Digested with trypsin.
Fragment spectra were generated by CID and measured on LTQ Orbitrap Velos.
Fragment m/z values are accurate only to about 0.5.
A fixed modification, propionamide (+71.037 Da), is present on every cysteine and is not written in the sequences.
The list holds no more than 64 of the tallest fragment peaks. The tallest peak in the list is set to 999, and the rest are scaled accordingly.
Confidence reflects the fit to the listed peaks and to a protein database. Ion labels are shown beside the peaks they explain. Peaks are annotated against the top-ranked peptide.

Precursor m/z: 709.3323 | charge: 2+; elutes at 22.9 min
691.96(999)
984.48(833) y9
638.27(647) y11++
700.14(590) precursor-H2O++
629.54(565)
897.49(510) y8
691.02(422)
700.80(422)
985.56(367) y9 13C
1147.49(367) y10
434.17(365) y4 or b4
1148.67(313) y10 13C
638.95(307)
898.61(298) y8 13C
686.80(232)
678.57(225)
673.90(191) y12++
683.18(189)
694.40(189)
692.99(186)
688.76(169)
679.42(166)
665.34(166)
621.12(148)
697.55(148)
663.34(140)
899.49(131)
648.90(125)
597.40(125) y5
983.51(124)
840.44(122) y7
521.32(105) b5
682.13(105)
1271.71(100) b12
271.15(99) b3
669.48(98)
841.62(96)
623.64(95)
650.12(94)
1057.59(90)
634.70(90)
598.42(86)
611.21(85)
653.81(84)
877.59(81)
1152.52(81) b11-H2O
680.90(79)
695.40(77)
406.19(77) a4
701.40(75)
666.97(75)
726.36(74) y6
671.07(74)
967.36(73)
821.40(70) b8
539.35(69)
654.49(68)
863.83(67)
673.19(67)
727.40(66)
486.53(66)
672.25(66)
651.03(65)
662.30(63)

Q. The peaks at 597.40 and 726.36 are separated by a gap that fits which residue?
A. The gap equals 128.96 and corresponds to glutamate (E), which has a residue mass of 129.04.

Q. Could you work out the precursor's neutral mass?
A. 1416.650 Da = 2 × (m/z − 1.00728).

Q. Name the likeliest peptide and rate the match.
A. AAQYSGNEYSVTK (secure)

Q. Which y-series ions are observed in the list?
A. y5, y6, y7, y8, y9, y10, y11 and y12.

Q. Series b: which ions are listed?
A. b3, b5, b8 and b12.